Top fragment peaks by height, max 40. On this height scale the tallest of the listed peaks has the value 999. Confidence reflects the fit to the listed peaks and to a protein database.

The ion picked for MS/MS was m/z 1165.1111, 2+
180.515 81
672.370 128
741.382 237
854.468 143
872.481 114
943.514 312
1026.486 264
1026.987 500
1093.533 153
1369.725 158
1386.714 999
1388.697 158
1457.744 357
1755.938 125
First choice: SRLESEGISAGALDAIEERVAR (60%)
Neutral mass: 2328.208 Da
Peaks accounted for: 854.47 is y7-H2O | 872.48 is y7 | 943.51 is y8 | 1457.74 is b15

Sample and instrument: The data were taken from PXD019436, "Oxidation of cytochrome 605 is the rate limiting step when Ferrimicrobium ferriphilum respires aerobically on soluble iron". Source organism: Ferrimicrobium acidiphilum DSM 19497. The sample: strain: DSM 19497; material: cells. The peptides come from proteins digested with trypsin. The instrument was Orbitrap Fusion, and the fragmentation method was HCD.